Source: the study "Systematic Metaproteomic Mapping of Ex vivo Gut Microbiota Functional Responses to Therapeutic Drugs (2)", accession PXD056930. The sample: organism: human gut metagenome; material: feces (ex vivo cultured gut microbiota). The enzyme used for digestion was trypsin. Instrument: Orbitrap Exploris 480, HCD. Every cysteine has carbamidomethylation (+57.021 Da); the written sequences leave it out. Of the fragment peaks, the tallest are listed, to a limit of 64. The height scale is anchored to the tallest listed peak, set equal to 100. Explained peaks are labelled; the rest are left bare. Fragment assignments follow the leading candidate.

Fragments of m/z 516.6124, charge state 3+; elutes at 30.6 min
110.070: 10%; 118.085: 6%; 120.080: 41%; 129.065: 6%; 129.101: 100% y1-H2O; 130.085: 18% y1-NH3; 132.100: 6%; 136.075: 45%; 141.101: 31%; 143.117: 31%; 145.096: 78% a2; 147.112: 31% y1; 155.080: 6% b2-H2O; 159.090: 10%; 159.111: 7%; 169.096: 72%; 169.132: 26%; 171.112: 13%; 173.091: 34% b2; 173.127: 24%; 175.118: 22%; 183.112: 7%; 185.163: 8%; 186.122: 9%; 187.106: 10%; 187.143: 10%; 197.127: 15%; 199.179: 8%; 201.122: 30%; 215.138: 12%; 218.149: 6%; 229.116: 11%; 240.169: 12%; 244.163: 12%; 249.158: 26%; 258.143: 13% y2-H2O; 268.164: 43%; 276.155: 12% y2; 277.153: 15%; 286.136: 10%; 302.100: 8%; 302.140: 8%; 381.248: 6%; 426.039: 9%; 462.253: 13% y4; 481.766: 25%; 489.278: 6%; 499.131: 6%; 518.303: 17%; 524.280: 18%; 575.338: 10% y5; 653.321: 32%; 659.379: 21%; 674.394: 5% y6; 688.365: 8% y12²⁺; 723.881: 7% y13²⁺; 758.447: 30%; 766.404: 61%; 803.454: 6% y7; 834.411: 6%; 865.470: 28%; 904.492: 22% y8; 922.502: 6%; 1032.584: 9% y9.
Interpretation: TADDIKTEVLSVEK
Certainty: 0.99
Mods: none; Calculated mass: 1546.8090 Da; Precursor mass error: +4.1 ppm; Cleavages seen: 10 of 13; Observed mass: 1546.815 Da